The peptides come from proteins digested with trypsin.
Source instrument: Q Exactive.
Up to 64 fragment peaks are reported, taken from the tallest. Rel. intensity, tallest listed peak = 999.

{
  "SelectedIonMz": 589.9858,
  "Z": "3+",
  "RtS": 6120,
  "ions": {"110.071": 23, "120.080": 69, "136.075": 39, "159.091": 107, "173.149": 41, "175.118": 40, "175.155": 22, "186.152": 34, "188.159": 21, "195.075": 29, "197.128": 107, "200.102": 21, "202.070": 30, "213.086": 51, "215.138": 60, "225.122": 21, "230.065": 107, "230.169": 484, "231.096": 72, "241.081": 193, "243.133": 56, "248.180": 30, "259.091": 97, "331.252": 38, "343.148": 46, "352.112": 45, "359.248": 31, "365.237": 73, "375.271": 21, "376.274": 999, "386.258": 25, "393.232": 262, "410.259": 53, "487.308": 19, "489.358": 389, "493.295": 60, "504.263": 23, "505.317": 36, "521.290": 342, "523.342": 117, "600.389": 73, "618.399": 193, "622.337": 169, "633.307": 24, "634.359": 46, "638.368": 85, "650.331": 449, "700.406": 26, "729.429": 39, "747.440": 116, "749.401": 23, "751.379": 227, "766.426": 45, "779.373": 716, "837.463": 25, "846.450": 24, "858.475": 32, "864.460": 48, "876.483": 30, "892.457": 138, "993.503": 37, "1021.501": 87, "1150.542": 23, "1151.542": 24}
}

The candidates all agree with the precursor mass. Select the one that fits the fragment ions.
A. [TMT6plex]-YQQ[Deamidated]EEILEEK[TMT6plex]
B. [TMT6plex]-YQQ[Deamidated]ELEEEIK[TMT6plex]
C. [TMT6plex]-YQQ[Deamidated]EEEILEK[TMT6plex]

(B)
Count of matched b and y ions: 9 for A, 12 for B and 8 for C.

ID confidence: confident, 99%
Ions assigned:
imm Y	136.075
int(EL-CO)	215.138
int(EL-H2O)	225.122
intact tag	230.169
int(Q[Deamidated]E-CO)	231.096
int(Q[Deamidated]E-H2O)	241.081
int(EL)	243.133
int(Q[Deamidated]E)	259.091
y1-NH3	359.248
a1	365.237
y1	376.274
b1	393.232
y2	489.358
a2	493.295
b2-NH3	504.263
b2	521.290
y3-H2O	600.389
y3	618.399
a3	622.337
b3-NH3	633.307
b3	650.331
y4-H2O	729.429
y4	747.440
a4	751.379
b4	779.373
y5-H2O	858.475
a5	864.460
y5	876.483
b5	892.457
a6	993.503
b6	1021.501
b7	1150.542
b7+i	1151.542